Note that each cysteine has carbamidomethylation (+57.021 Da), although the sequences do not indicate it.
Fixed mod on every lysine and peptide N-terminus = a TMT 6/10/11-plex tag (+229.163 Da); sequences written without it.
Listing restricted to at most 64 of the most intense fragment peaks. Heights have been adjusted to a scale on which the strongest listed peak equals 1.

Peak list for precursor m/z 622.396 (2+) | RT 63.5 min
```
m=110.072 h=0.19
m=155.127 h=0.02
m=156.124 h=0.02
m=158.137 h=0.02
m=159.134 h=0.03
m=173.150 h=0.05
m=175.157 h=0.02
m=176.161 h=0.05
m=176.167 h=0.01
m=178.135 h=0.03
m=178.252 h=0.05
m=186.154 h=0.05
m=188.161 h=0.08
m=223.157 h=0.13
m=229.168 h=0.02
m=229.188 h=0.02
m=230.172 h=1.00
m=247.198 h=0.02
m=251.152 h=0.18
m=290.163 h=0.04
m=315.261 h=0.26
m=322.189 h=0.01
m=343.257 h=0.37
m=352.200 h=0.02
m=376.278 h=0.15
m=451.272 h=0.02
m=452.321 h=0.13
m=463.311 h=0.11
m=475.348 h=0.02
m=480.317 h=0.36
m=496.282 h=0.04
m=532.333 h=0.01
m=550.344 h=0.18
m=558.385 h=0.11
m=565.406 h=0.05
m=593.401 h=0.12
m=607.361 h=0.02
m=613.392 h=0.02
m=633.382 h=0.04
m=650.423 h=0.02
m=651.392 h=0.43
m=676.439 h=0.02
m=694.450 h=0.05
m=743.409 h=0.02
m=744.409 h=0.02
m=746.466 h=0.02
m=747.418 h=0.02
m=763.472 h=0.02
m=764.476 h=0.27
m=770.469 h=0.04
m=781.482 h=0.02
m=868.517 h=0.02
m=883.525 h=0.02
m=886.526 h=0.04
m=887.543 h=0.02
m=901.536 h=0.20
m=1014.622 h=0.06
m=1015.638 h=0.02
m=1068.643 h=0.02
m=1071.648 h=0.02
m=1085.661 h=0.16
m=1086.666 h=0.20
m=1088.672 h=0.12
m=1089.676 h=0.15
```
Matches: {"LHLTSSK": 0.99}
Modified residues: only the fixed ones
Bond coverage: 6 of 6
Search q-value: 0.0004
Protein match: Cof-like hydrolase (Dhaf_4730, B8FYX3)
Protein positions: 175-181
Protein's organism: Desulfitobacterium hafniense
Assignments: 376.28 (y1), 463.31 (y2), 550.34 (y3), 651.39 (y4), 764.48 (y5), 901.54 (y6), 451.27 (y6++), 343.26 (b1), 480.32 (b2), 593.40 (b3), 694.45 (b4), 781.48 (b5), 868.52 (b6), 532.33 (y3-H2O), 633.38 (y4-H2O), 746.47 (y5-H2O), 883.53 (y6-H2O), 676.44 (b4-H2O), 763.47 (b5-H2O), 315.26 (a1), 452.32 (a2), 565.41 (a3), 613.39 (p-H2O++), 223.16 (internal HL-CO), 251.15 (internal HL), 352.20 (internal HLT), 110.07 (H immonium), 230.17 (cleaved tag)

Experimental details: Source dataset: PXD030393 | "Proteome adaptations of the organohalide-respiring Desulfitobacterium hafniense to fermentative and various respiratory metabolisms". Sample origin: Desulfitobacterium hafniense DCB-2. Recorded for this sample: strain: DCB-2; material: cells; extract: OFF-Gel peptide fraction; fraction: 12. Proteolysis was carried out with trypsin. Fragment spectra were generated by HCD and measured on Orbitrap Fusion Lumos.